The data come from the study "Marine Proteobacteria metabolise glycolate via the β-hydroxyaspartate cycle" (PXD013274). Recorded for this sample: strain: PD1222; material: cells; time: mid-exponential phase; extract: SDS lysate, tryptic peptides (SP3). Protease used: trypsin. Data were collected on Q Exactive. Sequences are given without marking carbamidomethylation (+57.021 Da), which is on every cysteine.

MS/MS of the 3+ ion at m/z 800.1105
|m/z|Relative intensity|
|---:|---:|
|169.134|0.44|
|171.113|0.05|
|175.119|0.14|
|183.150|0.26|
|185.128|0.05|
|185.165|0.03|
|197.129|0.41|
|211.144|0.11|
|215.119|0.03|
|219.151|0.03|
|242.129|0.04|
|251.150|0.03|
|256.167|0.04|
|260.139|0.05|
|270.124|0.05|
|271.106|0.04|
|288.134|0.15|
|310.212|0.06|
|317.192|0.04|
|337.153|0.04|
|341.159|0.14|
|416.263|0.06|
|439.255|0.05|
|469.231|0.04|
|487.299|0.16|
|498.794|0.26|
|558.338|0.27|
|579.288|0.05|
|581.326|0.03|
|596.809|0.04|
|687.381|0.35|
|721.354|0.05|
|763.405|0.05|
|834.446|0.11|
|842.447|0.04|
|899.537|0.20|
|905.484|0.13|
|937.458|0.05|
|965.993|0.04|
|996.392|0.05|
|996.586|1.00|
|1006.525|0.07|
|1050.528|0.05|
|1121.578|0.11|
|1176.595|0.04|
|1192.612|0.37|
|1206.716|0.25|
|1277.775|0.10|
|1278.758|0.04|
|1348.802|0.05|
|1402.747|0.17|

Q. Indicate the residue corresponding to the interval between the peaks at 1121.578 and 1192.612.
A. Difference 71.034, in line with alanine (A) (residue mass 71.037).

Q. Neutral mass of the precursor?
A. 2397.310 Da, calculated as (m/z − 1.00728) × 3.

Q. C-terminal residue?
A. R = arginine.

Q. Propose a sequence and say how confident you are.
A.
#1 WTAIEAQHLAAPIPVIEAAVAAR, confident

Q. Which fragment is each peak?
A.
int. PV-CO	169.134
int. AV	171.113
y1	175.119
int. PI-CO	183.150
int. AI	185.128
int. PV	197.129
int. PI	211.144
int. HL	251.150
int. LAA	256.167
a2	260.139
b2-H2O	270.124
b2	288.134
int. IPV	310.212
y3	317.192
b3-H2O	341.159
y4	416.263
int. PVIE	439.255
b8++	469.231
y5	487.299
y10++	498.794
y6	558.338
int. PVIEAA	581.326
b11++	596.809
y7	687.381
y9	899.537
b8	937.458
y10	996.586
b9	1050.528
b10	1121.578
b11	1192.612
y12	1206.716
y13	1277.775
y14	1348.802
b13	1402.747

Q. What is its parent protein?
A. 6-phosphogluconate dehydrogenase, decarboxylating (Pden_2393, A1B4N7), residues 266 to 288.